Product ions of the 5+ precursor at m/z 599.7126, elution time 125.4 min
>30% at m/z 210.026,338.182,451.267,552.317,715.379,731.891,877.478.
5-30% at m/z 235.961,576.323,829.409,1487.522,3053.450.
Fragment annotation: 338.182 is y2 +YR; 451.267 is y3 +L; 552.317 is y4 +T; 715.379 is y5 +Y; 829.409 is y6 +N; 877.478 is b15++
Best hit: YKGIPRPAITNLHYEPEWNYTLYR
Estimated confidence: probable
Modifications: none; Mass error: +2.6 ppm; Explained intensity: 58%; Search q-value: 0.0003; Neutral mass: 2993.527 Da

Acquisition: Species listed for the study: Leishmania tarentolae and Trypanosoma cruzi cruzi. Digestion: trypsin. Instrument used: Q Exactive.